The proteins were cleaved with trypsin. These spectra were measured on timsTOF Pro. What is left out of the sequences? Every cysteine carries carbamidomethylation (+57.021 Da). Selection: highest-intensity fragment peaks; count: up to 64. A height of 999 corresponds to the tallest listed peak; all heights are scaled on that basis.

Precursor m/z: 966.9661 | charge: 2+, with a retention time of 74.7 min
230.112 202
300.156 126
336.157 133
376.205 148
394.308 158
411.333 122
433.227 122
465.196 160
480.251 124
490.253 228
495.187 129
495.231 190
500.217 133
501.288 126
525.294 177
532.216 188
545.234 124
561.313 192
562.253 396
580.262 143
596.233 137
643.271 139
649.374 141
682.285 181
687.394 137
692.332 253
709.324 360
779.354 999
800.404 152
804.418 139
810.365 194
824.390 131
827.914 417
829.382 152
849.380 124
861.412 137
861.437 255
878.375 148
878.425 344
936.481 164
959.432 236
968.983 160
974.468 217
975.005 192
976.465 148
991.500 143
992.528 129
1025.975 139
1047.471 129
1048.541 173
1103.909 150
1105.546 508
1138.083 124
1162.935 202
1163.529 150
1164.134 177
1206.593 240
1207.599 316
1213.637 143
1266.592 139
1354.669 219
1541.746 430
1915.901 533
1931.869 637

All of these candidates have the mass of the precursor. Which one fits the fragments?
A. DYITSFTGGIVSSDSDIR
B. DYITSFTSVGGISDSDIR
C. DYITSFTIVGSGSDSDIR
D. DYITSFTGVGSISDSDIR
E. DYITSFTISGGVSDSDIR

A (DYITSFTGGIVSSDSDIR).

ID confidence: 0.99
Fragment assignments: 490.253 -> y(4) | 692.332 -> y(6) | 779.354 -> y(7) | 878.425 -> y(8) | 991.500 -> y(9) | 1048.541 -> y(10) | 1105.546 -> y(11) | 1206.593 -> y(12) | 1541.746 -> y(15) | 827.914 -> y(16) 2+ | 580.262 -> b(5) | 861.412 -> y(8)-NH3 | 974.468 -> y(9)-NH3 | 562.253 -> b(5)-H2O | 709.324 -> b(6)-H2O | 810.365 -> b(7)-H2O | 336.157 -> int. TSF | 1207.599 -> y(12) 13C